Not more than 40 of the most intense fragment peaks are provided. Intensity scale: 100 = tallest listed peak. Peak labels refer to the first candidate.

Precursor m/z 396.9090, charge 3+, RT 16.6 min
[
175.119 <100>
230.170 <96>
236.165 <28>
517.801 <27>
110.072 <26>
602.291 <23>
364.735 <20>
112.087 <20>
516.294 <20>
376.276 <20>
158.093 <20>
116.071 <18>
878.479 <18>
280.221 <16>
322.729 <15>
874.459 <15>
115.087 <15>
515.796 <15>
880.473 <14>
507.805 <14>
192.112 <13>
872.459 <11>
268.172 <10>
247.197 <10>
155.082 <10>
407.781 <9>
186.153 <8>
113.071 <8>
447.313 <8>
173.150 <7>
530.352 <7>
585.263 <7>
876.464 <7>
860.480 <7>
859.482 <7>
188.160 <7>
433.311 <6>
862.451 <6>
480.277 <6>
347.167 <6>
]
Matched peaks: imm(R-17) = 112.087, y1-17 = 158.093, y1 = 175.119, intact tag = 230.170, b2^2 = 322.729, y3 = 347.167, b6^2 = 507.805, y6-17 = 585.263, y6 = 602.291
Possible peptides:
#1 (+229.16)-K(+229.16)GPTGDR (confidence 0.95)
Precursor error: +2.0 ppm
Backbone bonds with an ion: 4 of 6
Source protein: Collagen alpha-2(I) chain (Col1a2, Q01149)
Residues: 32-38
Protein's organism: Mus musculus

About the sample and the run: Organism of origin: Mus musculus. Sample details: material: skeletal muscle. Digest: trypsin. The data come from Q Exactive HF.